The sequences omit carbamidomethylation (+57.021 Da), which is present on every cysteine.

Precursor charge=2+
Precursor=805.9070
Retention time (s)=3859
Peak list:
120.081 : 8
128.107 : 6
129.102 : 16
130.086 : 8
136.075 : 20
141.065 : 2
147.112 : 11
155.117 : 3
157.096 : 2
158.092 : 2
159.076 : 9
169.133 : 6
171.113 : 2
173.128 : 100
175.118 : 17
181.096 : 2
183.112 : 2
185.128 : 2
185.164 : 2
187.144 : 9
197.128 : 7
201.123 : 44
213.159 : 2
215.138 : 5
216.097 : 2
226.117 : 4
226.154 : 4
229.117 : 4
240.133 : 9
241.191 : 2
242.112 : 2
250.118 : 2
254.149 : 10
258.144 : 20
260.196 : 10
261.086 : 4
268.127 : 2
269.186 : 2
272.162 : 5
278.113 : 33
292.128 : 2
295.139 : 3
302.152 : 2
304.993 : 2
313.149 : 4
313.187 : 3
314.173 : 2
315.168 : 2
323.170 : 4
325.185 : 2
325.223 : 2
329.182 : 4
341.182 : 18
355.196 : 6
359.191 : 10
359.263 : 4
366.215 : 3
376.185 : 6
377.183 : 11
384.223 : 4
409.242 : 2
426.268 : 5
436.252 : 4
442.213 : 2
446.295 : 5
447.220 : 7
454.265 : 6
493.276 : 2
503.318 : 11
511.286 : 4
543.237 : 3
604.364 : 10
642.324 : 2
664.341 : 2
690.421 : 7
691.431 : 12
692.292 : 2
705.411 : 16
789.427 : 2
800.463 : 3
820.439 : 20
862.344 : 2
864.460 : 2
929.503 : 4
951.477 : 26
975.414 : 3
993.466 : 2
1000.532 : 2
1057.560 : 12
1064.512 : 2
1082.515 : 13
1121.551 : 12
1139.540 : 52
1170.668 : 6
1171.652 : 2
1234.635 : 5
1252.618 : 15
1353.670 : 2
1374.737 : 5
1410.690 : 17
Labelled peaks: {"129.102": "y1-18", "130.086": "y1-17", "141.065": "int. GT-18", "147.112": "y1", "157.096": "int. VG", "159.076": "int. GT", "171.113": "int. LG", "173.128": "a2", "183.112": "b2-18", "185.164": "int. VL-28", "187.144": "int. TL-28", "197.128": "int. TL-18", "201.123": "b2", "213.159": "int. VL", "215.138": "int. TL", "240.133": "b3-18", "258.144": "b3", "260.196": "y2", "302.152": "int. LGM", "329.182": "int. GTLG", "341.182": "b4-18", "359.191": "b4", "359.263": "y3", "446.295": "y4", "454.265": "b5-18", "503.318": "y5", "511.286": "b6-18", "604.364": "y6", "642.324": "b7-18", "705.411": "y7", "820.439": "y8", "951.477": "y9", "1064.512": "y10-18", "1082.515": "y10", "1139.540": "y11", "1252.618": "y12", "1353.670": "y13", "1410.690": "y14"}
Matches:
  TVGTLGMMDTTGSVLK (prob. 99%)
Mods: none
Error: -3.8 ppm
Matched intensity: 62%
Cleavages seen: 14 of 15
Protein: Probable threonine protease PRSS50 (Prss50, Q8BLH5)
Protein's organism: Mus musculus
Observed mass: 1609.799 Da

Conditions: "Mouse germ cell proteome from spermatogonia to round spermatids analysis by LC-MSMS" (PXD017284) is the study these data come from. Taxon: Mus musculus. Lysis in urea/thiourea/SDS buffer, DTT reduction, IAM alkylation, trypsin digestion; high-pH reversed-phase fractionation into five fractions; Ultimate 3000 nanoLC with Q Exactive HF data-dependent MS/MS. The sample: material: male germ cells; fraction: fraction 4. Digestion protease: trypsin. Recorded with HCD fragmentation (instrument: Q Exactive HF).